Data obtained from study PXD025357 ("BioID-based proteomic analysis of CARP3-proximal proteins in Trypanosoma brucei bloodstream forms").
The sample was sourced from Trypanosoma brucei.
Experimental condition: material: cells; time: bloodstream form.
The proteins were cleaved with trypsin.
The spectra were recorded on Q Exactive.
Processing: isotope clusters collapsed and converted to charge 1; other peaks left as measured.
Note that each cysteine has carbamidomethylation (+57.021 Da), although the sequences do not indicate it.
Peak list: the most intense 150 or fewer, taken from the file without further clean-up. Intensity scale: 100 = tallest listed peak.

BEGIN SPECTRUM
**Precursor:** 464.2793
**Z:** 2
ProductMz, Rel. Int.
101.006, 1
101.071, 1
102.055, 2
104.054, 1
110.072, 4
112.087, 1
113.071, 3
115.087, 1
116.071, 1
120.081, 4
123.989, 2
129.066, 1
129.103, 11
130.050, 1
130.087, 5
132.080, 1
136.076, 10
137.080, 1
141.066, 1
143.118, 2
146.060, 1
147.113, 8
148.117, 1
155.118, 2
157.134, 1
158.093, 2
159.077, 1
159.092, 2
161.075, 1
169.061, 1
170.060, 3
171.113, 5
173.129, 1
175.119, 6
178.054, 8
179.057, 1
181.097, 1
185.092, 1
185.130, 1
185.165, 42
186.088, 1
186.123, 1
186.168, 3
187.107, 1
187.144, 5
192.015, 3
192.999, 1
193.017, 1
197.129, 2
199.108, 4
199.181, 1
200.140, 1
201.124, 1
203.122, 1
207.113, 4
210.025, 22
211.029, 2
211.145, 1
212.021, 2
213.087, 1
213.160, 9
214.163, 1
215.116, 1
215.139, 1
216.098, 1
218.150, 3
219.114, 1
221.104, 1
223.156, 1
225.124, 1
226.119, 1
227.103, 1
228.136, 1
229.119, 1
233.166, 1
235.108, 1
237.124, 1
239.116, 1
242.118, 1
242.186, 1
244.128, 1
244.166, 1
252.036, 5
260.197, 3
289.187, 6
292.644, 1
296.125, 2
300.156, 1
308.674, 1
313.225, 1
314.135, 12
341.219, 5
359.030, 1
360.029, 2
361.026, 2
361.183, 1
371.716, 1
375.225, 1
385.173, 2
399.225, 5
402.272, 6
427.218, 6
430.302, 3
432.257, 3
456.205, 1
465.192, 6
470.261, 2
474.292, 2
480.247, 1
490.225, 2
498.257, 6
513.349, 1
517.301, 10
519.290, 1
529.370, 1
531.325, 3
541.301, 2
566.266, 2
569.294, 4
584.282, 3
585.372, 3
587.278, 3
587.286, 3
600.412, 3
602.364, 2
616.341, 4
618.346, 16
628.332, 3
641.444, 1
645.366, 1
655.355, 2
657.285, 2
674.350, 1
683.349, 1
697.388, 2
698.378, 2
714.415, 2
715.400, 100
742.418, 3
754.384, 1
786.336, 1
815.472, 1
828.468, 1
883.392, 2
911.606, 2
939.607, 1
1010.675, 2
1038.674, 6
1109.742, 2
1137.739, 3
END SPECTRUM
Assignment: VLPTDIAAK
Probability: 0.99
PTMs: none
Calculated monoisotopic mass: 926.5437 Da
Error: +0.4 ppm
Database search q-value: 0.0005
Source protein: Sperm-associated antigen 6 (TB927.1.2670, Q4GYV5)
Taxon: Trypanosoma brucei
Annotated peaks: [(147.113, "y1+"), (218.150, "y2+"), (289.187, "y3+"), (402.272, "y4+"), (517.301, "y5+"), (618.346, "y6+"), (715.400, "y7+"), (213.160, "b2+"), (129.103, "y1-H2O+"), (130.087, "y1-NH3+"), (200.140, "y2-H2O+"), (201.124, "y2-NH3+"), (697.388, "y7-H2O+"), (698.378, "y7-NH3+"), (185.165, "a2+"), (157.134, "int. IA-CO"), (171.113, "int. PT-CO"), (181.097, "int. PT-H2O"), (185.130, "int. IA"), (199.108, "int. PT"), (211.145, "int. LP"), (229.119, "int. DI"), (296.125, "int. PTD-H2O"), (300.156, "int. DIA"), (314.135, "int. PTD"), (427.218, "int. LPTD"), (498.257, "int. PTDIA"), (569.294, "int. PTDIAA"), (148.117, "y1+ isotope"), (186.168, "a2+ isotope"), (214.163, "b2+ isotope")]